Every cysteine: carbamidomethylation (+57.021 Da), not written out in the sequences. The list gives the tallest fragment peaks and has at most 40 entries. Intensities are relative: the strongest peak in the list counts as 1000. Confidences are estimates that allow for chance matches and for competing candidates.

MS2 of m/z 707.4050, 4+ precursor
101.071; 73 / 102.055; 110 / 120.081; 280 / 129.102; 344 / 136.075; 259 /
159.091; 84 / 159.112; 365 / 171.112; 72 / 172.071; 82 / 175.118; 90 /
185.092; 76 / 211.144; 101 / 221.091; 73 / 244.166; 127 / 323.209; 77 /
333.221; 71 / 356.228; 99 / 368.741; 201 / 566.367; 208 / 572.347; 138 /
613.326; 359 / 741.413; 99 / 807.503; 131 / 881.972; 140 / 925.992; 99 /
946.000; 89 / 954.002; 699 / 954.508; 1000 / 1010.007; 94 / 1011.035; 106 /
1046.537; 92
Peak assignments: [(175.118, "y1"), (572.347, "y5"), (881.972, "y16^2"), (954.002, "y18^2"), (356.228, "b3"), (566.367, "b5"), (333.221, "b6^2"), (368.741, "b7^2"), (807.503, "b8"), (101.071, "imm. Q"), (102.055, "imm. E"), (954.508, "y18^2 iso1")]
Peptide call: NKIPIVAAIGSPVRPEGNAEQLNAVLR [good, 90%]
PTMs: none
Formula: C124H212N38O37
Bond coverage: 9 of 26
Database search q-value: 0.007
Neutral mass: 2825.591 Da
Residues whose order the peaks leave open: N1-I3, P4-I5, G10-S11, P12-L22, N23-L26

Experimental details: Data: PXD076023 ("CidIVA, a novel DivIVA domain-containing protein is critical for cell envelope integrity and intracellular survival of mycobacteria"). The study examines the function of DivIVA-domain proteins of Mycobacterium smegmatis, here the interaction partners of Msm5083 in lipid biogenesis. Anti-FLAG immunoprecipitates from a strain expressing 3XFLAG-tagged Msm5083 and from a control strain carrying the empty 3XFLAG vector, both grown 12 h, were compared in four biological replicates each. Cleavage enzyme: trypsin. Precursors were fragmented using HCD; instrument: orbitrap.